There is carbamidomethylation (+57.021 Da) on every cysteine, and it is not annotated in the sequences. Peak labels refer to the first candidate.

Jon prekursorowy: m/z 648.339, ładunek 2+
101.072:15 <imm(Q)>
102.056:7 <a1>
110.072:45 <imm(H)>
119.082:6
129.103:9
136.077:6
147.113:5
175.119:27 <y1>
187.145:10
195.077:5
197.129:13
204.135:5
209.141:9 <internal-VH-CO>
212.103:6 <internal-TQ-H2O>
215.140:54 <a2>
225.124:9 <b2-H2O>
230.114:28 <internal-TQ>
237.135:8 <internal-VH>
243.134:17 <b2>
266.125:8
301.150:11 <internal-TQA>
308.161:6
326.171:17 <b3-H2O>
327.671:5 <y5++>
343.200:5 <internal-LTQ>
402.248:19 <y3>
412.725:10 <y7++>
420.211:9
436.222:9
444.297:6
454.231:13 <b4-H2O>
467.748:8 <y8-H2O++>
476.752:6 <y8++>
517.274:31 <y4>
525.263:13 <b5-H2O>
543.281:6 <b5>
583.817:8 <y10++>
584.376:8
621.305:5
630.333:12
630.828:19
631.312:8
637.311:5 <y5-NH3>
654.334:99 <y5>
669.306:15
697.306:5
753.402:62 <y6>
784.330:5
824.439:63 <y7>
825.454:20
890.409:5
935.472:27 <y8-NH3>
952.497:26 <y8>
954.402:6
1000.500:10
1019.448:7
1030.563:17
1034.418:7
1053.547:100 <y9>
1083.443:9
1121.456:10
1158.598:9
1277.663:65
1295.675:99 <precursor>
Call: ELTQAVHDNLR [almost certain]
Mods: none
Theoretical neutral mass: 1294.6630 Da
Residues the ladder does not order: N9-L10

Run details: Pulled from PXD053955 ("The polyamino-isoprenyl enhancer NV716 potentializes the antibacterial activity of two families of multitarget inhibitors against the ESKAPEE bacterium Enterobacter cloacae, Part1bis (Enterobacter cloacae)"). The sample under study is from Enterobacter cloacae. The digestion used trypsin. Data were collected on Q Exactive Plus. Fragments with a clear isotope pattern were recalculated as singly charged ions.